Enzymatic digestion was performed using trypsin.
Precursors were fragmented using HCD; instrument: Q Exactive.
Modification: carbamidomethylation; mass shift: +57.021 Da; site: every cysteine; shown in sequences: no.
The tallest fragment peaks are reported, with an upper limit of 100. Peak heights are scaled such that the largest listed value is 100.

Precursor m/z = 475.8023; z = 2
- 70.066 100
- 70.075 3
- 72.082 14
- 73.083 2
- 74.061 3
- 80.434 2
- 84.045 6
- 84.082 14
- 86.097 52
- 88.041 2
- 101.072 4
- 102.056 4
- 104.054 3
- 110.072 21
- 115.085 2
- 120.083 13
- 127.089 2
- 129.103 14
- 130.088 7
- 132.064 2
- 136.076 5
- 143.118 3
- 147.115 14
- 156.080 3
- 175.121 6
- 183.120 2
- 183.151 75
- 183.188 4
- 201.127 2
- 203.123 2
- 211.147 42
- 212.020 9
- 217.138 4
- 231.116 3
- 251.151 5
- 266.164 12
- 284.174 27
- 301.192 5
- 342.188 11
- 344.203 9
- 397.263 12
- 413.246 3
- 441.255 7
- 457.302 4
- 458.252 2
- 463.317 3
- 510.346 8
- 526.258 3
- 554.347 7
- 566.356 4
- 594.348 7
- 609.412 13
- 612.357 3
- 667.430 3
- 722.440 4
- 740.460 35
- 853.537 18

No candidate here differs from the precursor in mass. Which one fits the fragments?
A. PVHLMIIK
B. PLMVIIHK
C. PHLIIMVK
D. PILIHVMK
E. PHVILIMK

Answer: B
Series b and y, matched ions: 2 for A, 12 for B, 2 for C, 4 for D and 2 for E.

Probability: 99%
Peak labels:
ion	m/z
imm(P)	70.066
imm(V)	72.082
imm(K-NH3)	84.082
imm(L/I)	86.097
imm(M)	104.054
imm(H)	110.072
y(1)-H2O	129.103
y(1)-NH3	130.088
y(1)	147.115
a(2)	183.151
b(2)	211.147
int IH	251.151
y(2)-H2O	266.164
y(2)	284.174
b(3)	342.188
int LMV	344.203
y(3)	397.263
b(4)	441.255
y(4)	510.346
b(5)	554.347
y(5)	609.412
b(6)	667.430
y(6)	740.460
y(7)	853.537